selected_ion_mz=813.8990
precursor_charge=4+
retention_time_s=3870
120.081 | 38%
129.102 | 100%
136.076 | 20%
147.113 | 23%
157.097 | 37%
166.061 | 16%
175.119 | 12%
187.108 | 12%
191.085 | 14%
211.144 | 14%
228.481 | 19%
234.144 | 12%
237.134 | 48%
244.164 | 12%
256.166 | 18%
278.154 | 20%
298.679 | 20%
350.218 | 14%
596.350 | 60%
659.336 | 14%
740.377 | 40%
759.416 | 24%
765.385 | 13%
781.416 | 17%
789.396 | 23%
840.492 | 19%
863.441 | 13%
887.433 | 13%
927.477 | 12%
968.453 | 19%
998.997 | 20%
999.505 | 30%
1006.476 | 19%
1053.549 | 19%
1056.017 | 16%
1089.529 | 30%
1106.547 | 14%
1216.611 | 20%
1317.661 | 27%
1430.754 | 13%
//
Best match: GVVSMANNGPNTNGSQFFITYGKQPHLDMK, 90%
Modifications: none | Intensity explained: 52% | Bonds covered: 12 of 29 | Source protein: Peptidyl-prolyl cis-trans isomerase-like 3 (PPIL3, Q9H2H8) | Location: 85-114 | Organism: Homo sapiens | Observed mass: 3251.567 Da | Order not fixed by the main ion series: G1-V2, S4-N11, G14-F18, G22-Q24, P25-D28
Peak identities: 129.10 -> a2; 740.38 -> y6; 120.08 -> immonium F; 157.10 -> b2; 999.51 -> y17^2 M+1; 1317.66 -> y11; 147.11 -> y1; 999.00 -> y17^2; 278.15 -> y2; 136.08 -> immonium Y; 1216.61 -> y10; 1053.55 -> y9; 256.17 -> b3; 1056.02 -> y18^2; 659.34 -> y11^2; 1106.55 -> y19^2; 1430.75 -> y12; 187.11 -> int VS

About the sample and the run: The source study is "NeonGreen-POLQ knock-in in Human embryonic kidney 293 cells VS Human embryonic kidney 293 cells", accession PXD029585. Sample from Homo sapiens. The sample: strain: HEK-293T; material: nuclear extract; extract: mNeonGreen-Trap immunoprecipitation. Proteins were proteolysed with trypsin. Which instrument and fragmentation? Orbitrap Exploris 480 and HCD.